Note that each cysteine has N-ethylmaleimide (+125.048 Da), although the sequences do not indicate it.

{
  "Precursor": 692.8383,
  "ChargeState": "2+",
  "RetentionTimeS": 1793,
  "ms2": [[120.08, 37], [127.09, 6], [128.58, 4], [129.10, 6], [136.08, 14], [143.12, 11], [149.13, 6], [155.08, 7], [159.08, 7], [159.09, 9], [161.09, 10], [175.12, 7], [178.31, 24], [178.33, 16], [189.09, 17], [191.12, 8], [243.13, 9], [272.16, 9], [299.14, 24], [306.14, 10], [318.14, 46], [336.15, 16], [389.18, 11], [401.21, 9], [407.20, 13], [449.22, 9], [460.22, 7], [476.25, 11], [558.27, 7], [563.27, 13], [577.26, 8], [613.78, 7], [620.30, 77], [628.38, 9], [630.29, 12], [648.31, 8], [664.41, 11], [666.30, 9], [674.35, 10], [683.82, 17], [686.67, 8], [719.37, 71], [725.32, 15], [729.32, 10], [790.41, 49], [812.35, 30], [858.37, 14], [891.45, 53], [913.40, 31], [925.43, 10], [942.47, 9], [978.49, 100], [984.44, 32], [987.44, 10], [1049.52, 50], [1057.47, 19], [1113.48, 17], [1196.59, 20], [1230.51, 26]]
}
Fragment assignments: {"y5+": 476.25, "y6+": 563.27, "y7+": 620.30, "y8+": 719.37, "y9+": 790.41, "y10+": 891.45, "y11+": 978.49, "y12+": 1049.52, "y13+": 1196.59, "b2+": 189.09, "b3+": 336.15, "b4+": 407.20, "b7+": 666.30, "y1-H2O+": 129.10, "b3-H2O+": 318.14, "b4-H2O+": 389.18, "b6-H2O+": 577.26, "b7-H2O+": 648.31, "a2+": 161.09, "int AS": 159.08, "int TAV": 272.16, "int SFA": 306.14, "F immonium": 120.08}
Call: TSFASTAVGSSNGAK
Confidence in the match: 99%
Calculated monoisotopic mass: 1383.6630 Da
Bond coverage: 9 of 14
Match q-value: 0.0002
Protein: BY PROTMAP: gi|647403152|emb|CDR49310.1| RHTO0S25e00980g1_1 [Rhodosporidium toruloides] (FGENESH: predicted gene_9.391, A0A0K3CHP5)
Protein's organism: Rhodotorula toruloides
Observed mass: 1383.662 Da
Stretches of unproven order: T1-S2, S11-K15

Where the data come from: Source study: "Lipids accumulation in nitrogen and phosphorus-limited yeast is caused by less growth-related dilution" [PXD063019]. The study covers Yarrowia lipolytica and Rhodotorula toruloides. The sample: strain: IFO0880; material: cells; method: label-free data-dependent acquisition, Orbitrap Fusion Lumos. Proteolysis was carried out with trypsin. The experiment used HCD for fragmentation.